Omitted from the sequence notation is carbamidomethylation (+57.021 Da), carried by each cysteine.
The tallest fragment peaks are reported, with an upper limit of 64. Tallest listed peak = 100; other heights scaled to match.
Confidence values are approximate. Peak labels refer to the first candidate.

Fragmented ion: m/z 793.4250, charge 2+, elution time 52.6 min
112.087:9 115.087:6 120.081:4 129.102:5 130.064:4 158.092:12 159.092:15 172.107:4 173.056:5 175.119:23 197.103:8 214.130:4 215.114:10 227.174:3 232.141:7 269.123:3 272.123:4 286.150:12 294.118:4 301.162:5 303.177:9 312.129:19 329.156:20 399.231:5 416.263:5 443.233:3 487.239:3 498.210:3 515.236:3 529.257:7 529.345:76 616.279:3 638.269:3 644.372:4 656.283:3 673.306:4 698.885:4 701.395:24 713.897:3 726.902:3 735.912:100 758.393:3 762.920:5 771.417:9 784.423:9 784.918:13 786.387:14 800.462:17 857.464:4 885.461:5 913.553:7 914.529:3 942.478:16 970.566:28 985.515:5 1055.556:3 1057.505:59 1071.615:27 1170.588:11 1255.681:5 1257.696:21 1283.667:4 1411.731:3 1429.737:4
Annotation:
* 175.119 = y1
* 232.141 = y2
* 303.177 = y3
* 416.263 = y4
* 529.345 = y5
* 644.372 = y6
* 701.395 = y7
* 800.462 = y8
* 913.553 = y9
* 970.566 = y10
* 1071.615 = y11
* 1257.696 = y12
* 735.912 = y14^2
* 173.056 = b2
* 329.156 = b3
* 515.236 = b4
* 616.279 = b5
* 673.306 = b6
* 786.387 = b7
* 885.461 = b8
* 443.233 = b8^2
* 942.478 = b9
* 1057.505 = b10
* 529.257 = b10^2
* 1170.588 = b11
* 1283.667 = b12
* 1411.731 = b14
* 158.092 = y1-17
* 214.130 = y2-18
* 215.114 = y2-17
* 286.150 = y3-17
* 399.231 = y4-17
* 698.885 = y13-17^2
* 726.902 = y14-18^2
* 312.129 = b3-17
* 498.210 = b4-17
* 656.283 = b6-17
* 301.162 = a3
* 487.239 = a4
* 758.393 = a7
* 857.464 = a8
* 1255.681 = a12
* 784.423 = parent-18^2
* 784.918 = parent-17^2
* 227.174 = int LL
* 272.123 = int VGD
* 112.087 = imm. R-17
* 159.092 = imm. W
Candidate peptides: {"DGRWTGLVGDLLAGR": "almost certain"}
Mods: none | Calculated monoisotopic mass: 1584.8372 Da | Mass error: -1.1 ppm | Intensity explained: 90% | Backbone bonds with an ion: 14 of 14 | Neutral mass: 1584.835 Da

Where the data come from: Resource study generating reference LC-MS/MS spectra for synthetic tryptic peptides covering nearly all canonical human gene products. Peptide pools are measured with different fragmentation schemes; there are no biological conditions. Conditions of this sample: run type: standard. Note that fragmentation was by HCD. No biological sample was used; the peptides were synthesised.